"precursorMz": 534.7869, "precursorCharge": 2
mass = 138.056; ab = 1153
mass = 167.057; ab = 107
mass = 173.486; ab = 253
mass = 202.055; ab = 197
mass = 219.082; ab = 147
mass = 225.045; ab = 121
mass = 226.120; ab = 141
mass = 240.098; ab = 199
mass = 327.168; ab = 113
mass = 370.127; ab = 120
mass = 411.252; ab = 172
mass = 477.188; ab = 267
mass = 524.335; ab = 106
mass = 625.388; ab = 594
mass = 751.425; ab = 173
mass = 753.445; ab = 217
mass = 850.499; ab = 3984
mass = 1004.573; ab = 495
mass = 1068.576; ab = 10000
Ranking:
1. AM[+15.9949]PQTLHRV [99%]
Calculated mass: 1067.5546 Da | Source protein: Immunoglobulin superfamily member 3 (IGSF3, O75054) | Location: 150-158 | Observed mass: 1067.559 Da
Peak identities: 219.08: b2, 327.17: int(PQT), 411.25: y3, 524.34: y4, 625.39: y5, 753.45: y6, 850.50: y7, 1068.58: precursor

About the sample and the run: Sample origin: Homo sapiens. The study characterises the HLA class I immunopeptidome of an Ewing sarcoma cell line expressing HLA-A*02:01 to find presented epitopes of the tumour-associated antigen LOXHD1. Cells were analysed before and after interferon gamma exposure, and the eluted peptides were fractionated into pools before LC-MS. Conditions of this sample: run type: fraction series; strain: SK-N-MC expressing HLA-A*02:01; material: cells; health: Ewing sarcoma; treatment: untreated; extract: HLA class I peptides (bb7.2 immunoprecipitation); fraction: 4. The samples were not digested with a protease. Which instrument? Orbitrap Fusion.